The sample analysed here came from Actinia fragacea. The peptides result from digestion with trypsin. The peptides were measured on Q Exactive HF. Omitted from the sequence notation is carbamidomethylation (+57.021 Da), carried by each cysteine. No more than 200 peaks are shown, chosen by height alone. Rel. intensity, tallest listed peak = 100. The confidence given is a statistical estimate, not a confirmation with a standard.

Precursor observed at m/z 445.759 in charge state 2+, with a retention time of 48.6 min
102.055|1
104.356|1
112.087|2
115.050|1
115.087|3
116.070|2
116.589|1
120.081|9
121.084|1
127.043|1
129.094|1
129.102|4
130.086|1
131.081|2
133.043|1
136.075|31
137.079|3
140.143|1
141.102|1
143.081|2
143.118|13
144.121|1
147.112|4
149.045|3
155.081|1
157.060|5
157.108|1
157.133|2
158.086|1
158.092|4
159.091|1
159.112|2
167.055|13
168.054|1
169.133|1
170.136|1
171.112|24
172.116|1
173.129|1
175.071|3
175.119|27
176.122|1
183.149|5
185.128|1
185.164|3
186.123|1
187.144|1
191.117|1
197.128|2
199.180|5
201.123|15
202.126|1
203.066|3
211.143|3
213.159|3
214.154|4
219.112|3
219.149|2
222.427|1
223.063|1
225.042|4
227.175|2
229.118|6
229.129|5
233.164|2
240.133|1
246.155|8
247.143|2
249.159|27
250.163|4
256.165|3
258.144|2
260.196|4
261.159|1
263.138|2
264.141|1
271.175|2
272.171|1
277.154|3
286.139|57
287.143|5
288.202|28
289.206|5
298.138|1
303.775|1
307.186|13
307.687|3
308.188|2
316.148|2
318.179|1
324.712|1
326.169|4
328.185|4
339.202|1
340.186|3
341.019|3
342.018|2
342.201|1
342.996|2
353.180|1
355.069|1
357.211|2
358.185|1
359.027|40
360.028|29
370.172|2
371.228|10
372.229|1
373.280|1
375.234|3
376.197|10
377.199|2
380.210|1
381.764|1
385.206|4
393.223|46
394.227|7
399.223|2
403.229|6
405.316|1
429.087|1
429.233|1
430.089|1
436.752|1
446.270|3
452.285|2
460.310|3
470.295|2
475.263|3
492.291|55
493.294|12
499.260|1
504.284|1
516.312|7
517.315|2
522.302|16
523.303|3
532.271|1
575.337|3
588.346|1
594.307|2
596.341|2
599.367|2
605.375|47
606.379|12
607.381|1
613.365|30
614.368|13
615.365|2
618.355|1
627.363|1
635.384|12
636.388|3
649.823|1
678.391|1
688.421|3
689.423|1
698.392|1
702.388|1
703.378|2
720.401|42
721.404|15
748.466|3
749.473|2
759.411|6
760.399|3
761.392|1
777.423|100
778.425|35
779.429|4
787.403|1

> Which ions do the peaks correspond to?
175.119 y1, 246.155 y2, 393.223 y3, 492.291 y4, 605.375 y5, 720.401 y6, 777.423 y7, 171.112 b2, 286.139 b3, 399.223 b4, 157.108 y1-H2O, 158.092 y1-NH3, 229.129 y2-NH3, 376.197 y3-NH3, 475.263 y4-NH3, 588.346 y5-NH3, 702.388 y6-H2O, 703.378 y6-NH3, 759.411 y7-H2O, 760.399 y7-NH3, 380.210 y7-H2O^2, 143.118 a2, 258.144 a3, 371.228 a4, 436.752 prec-H2O^2, 185.164 int LV-CO, 191.117 int FA-CO, 201.123 int DL-CO, 213.159 int LV, 219.112 int FA, 219.149 int VF-CO, 229.118 int DL, 247.143 int VF, 318.179 int VFA, 328.185 int DLV, 385.206 int GDLV, 112.087 imm. R-NH3, 120.081 imm. F, 121.084 imm. F isotope, 144.121 a2 isotope, 172.116 b2 isotope, 176.122 y1 isotope, 202.126 int DL-CO isotope, 287.143 b3 isotope, 372.229 a4 isotope, 377.199 y3-NH3 isotope, 394.227 y3 isotope, 493.294 y4 isotope, 606.379 y5 isotope, 607.381 y5 2nd isotope, 721.404 y6 isotope, 778.425 y7 isotope, 779.429 y7 2nd isotope

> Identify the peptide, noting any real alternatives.
1. LGDLVFAR (prob. 99%)

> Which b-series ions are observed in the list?
b2, b3 and b4.

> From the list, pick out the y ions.
y1, y2, y3, y4, y5, y6 and y7.

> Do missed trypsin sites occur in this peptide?
No missed cleavages.

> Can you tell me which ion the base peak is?
You are looking at y7 at m/z 777.423, which corresponds to the last 7 residues (GDLVFAR), charge 1+.